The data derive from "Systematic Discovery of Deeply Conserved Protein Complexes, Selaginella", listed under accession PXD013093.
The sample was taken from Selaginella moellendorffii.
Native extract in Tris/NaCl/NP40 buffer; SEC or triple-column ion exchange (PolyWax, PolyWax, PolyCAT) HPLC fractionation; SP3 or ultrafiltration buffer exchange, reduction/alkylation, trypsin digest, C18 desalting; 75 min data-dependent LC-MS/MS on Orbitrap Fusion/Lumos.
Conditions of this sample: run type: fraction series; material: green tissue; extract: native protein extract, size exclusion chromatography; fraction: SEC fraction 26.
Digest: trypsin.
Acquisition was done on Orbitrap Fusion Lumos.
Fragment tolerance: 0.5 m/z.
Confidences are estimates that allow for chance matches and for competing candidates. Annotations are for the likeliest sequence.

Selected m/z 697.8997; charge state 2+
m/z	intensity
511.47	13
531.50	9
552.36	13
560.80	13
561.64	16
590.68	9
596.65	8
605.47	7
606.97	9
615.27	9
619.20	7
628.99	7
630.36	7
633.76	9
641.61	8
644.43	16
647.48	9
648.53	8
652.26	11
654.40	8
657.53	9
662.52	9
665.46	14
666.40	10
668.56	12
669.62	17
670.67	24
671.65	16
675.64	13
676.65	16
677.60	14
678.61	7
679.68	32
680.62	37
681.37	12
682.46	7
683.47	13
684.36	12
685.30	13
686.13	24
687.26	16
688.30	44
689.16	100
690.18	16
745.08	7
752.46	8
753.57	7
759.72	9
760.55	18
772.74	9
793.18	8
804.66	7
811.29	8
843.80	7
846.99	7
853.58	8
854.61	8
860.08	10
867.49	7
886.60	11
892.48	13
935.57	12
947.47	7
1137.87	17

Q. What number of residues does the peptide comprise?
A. Length: 12 residues.

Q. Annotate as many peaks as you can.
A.
ion	m/z
y5	531.50
y6	644.43
b5-H2O	605.47
y8 or b8	935.57
precursor-H2O++	689.16

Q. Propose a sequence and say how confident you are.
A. EKTTYQIALSIK
Posterior probability: 99%

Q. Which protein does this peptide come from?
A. 5-methyltetrahydropteroyltriglutamate--homocysteine S-methyltransferase (SELMODRAFT_171028, D8RFL9), residues 578 to 589; the same sequence is also encoded elsewhere (other genes: 1).

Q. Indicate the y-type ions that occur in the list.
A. y5 and y6.